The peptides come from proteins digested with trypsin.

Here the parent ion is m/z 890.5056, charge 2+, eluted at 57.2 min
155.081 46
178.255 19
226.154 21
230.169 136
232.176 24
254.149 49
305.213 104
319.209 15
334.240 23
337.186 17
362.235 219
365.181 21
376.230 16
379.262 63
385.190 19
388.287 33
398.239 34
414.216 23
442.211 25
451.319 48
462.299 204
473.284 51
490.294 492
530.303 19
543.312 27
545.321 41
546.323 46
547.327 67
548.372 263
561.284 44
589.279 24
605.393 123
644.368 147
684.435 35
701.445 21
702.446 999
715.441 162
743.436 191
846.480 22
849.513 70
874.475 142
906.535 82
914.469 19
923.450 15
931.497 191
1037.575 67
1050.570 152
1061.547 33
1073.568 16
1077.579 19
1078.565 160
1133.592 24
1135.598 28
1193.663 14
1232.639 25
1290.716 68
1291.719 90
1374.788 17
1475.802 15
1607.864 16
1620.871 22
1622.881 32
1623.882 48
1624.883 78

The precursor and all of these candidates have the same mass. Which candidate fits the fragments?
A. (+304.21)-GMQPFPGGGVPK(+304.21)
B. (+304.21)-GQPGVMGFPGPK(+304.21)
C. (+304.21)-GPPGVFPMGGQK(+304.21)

Answer: B, (+304.21)-GQPGVMGFPGPK(+304.21). Count of matched b and y ions: 6 for A, 17 for B and 2 for C.

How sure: high, 99%
Ion assignments:
* 155.08 = PG internal
* 254.15 = PGV internal
* 305.21 = cleaved tag
* 334.24 = a(1)
* 362.24 = b(1)
* 385.19 = PGVM internal
* 442.21 = PGVMG internal
* 451.32 = y(1)
* 462.30 = a(2)
* 490.29 = b(2)
* 548.37 = y(2)
* 589.28 = PGVMGF internal
* 605.39 = y(3)
* 644.37 = b(4)
* 684.44 = y(4)-H2O
* 702.45 = y(4)
* 715.44 = a(5)
* 743.44 = b(5)
* 846.48 = a(6)
* 849.51 = y(5)
* 874.48 = b(6)
* 906.54 = y(6)
* 914.47 = b(7)-NH3
* 931.50 = b(7)
* 1037.58 = y(7)
* 1050.57 = a(8)
* 1061.55 = b(8)-NH3
* 1078.57 = b(8)
* 1193.66 = y(9)
* 1232.64 = b(10)
* 1290.72 = y(10)
* 1291.72 = y(10) isotope